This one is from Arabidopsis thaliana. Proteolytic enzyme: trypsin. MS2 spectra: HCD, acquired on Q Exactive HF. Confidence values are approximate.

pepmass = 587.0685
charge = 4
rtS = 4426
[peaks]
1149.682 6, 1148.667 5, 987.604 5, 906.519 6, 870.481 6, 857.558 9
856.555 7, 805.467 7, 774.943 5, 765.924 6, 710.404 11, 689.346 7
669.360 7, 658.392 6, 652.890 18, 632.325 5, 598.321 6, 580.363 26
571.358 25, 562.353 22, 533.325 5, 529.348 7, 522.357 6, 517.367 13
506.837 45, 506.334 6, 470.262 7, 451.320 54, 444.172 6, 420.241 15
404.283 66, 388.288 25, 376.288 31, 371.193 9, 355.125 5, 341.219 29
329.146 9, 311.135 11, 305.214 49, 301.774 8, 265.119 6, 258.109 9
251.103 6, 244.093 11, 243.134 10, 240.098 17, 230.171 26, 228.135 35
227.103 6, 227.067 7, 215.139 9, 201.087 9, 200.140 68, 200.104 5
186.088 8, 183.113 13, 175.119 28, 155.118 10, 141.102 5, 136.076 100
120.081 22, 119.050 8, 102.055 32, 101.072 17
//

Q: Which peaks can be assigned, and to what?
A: imm Y = 136.076; a2 = 200.140; y1 = 451.320; cleaved tag = 305.214; y3^2+ = 506.837; b2 = 228.135; imm E = 102.055; b3 = 341.219; y2 = 580.363; y4^2+ = 571.358; y2-18 = 562.353; y5^2+ = 652.890; int. EQ-18 = 240.098; imm Q = 101.072; int. EQA-18 = 311.135; y6^2+ = 710.404; int. QD = 244.093; int. IE = 243.134; int. EQA = 329.146; int. IE-28 = 215.139; int. AE = 201.087; int. IEQ = 371.193; int. EQ = 258.109; b6 = 669.360; b4 = 470.262; b5 = 598.321; int. AEQD = 444.172; y7-17^2+ = 765.924; int. QA = 200.104

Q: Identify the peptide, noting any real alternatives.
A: NLIEQAEQDYEK[TMTpro]EK[TMTpro]
Estimated probability: 0.99

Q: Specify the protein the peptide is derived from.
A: Chaperonin 60 subunit beta 1, chloroplastic (CPN60B1, P21240), residues 405 to 418 (shared; other genes: 3).

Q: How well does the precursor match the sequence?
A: Calc. m/z 587.0675, error +1.8 ppm.

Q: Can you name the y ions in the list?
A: y1, y2, y3, y4, y5 and y6.

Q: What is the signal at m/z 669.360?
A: m/z 669.360 is due to b6, that is, the first 6 residues (NLIEQA), charge 1+.